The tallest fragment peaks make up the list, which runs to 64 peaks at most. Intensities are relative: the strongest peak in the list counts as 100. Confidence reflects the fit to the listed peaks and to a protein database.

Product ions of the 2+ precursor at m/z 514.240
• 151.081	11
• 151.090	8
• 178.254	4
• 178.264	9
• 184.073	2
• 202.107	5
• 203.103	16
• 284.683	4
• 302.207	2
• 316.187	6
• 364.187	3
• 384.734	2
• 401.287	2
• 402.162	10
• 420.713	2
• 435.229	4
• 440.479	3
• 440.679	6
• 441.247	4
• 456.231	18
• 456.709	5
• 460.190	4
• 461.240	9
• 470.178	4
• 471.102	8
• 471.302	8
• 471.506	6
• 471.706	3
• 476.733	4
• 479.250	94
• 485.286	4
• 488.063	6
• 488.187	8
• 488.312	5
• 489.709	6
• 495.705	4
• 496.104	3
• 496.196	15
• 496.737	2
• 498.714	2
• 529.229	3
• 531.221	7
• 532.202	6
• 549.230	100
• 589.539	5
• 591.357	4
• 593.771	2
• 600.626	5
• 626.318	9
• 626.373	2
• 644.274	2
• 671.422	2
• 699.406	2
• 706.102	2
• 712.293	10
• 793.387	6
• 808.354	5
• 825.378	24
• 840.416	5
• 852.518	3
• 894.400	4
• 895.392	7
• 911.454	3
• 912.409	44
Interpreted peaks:
y2	203.103
y3	316.187
internal YLS	364.187
b4	402.162
y4-H2O	461.240
y4	479.250
b5-H2O	531.221
b5-NH3	532.202
b5	549.230
y5	626.318
b6	712.293
y7-H2O	793.387
b7-NH3	808.354
b7	825.378
b8-H2O	894.400
b8-NH3	895.392
b8	912.409
What it could be:
- SENAFYLSP [very high]
Mods: none
Chemical formula: C47H66N10O16
Explained intensity: 61%
Backbone bonds with an ion: 5 of 8
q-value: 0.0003
Protein match: Collagen alpha-3(VI) chain (COL6A3, P12111)
Protein's organism: Homo sapiens
Precursor neutral mass: 1026.465 Da
Residues the ladder does not order: S1-A4

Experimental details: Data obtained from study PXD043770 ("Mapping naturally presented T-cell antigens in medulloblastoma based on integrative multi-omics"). Derived from Homo sapiens. Recorded for this sample: material: brain tumor tissue; clinical group: medulloblastoma; extract: HLA class I immunoprecipitation (W6/32). There was no protease digestion in this experiment. Spectra from Orbitrap Fusion Lumos, fragmentation method CID.